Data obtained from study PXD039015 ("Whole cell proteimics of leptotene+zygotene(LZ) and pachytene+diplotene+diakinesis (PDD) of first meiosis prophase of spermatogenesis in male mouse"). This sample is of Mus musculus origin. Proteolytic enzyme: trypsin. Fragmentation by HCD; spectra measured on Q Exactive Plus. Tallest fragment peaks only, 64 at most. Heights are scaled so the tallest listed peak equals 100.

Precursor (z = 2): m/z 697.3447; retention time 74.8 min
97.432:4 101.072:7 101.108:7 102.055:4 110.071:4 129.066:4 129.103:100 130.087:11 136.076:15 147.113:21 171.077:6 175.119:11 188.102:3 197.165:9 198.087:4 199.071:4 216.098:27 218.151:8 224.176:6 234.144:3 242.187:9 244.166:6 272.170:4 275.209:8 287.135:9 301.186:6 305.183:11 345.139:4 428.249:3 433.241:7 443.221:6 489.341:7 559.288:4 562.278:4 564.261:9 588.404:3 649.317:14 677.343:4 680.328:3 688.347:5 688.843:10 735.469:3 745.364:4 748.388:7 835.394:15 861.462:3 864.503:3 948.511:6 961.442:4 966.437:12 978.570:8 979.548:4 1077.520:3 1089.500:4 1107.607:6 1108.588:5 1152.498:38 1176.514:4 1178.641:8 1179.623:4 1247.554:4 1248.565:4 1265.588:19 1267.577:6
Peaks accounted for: 147.113 y(1) +K | 218.151 y(2) +A | 305.183 y(3) +S | 433.241 y(4) +Q | 562.278 y(5) +E | 649.317 y(6) +S | 835.394 y(7) +W | 966.437 y(8) +M | 1152.498 y(10) +GE | 1265.588 y(11) +L | 242.187 b(2) +KL | 428.249 b(4) +GE | 559.288 b(5) +M | 745.364 b(6) +W | 961.442 b(8) +SE | 1089.500 b(9) +Q | 1176.514 b(10) +S | 1247.554 b(11) +A | 129.103 y(1)-18 | 130.087 y(1)-17 | 1248.565 y(11)-17 | 224.176 b(2)-18 | 101.108 a(1) | 688.347 precursor-18^2 | 287.135 internal QSA | 345.139 internal SEQ | 101.072 imm(Q) | 102.055 imm(E)
ID: KLGEMWSEQSAK - 99%
PTMs: none
Chemical formula: C60H96N16O20S
Calculated mass: 1392.6708 Da
Precursor error: +2.9 ppm
Share of listed intensity explained: 60%
Bond coverage: 10 of 11
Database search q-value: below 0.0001
Source protein: High mobility group protein B2 (Hmgb2, P30681)
Protein positions: 128-139
Taxon: Mus musculus
Precursor neutral mass: 1392.675 Da
Order not shown by the fragments: G3-E4